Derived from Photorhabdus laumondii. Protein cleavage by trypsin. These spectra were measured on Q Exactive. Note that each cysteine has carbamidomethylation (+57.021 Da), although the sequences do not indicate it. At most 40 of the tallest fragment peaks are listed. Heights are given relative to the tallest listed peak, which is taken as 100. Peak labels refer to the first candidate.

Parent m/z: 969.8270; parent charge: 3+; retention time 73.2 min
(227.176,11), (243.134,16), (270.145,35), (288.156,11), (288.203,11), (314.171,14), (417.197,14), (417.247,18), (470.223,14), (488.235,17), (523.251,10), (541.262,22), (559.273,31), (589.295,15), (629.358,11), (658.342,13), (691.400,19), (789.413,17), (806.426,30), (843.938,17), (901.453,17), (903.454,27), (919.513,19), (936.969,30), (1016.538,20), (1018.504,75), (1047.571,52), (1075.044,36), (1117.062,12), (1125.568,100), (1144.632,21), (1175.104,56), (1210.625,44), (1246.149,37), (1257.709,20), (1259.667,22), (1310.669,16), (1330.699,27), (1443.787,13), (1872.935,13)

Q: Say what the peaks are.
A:
288.20	y2+ +LR
417.25	y3+ +E
589.30	y5+ +GD
789.41	y7+ +SL
903.45	y8+ +N
1016.54	y9+ +L
1144.63	y10+ +K
1259.67	y11+ +D
1330.70	y12+ +A
1443.79	y13+ +L
843.94	y15++ +NE
901.45	y16++ +D
1872.94	y17+ +A
936.97	y17++
1018.50	y18++ +Y
1075.04	y19++ +L
1125.57	y20++ +T
1175.10	y21++ +V
1210.63	y22++ +A
288.16	b3+ +SSL
417.20	b4+ +E
488.24	b5+ +A
559.27	b6+ +A
658.34	b7+ +V
1117.06	y20-NH3++
270.15	b3-H2O+
470.22	b5-H2O+
541.26	b6-H2O+
243.13	internal-LE
314.17	internal-LEA

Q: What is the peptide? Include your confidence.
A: SSLEAAVTLYADNELADKLNSLGDELR
Posterior probability: 99%
Other candidates: none in contention

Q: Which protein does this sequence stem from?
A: Isoleucine--tRNA ligase (ileS, Q7N8X2), residues 834 to 860.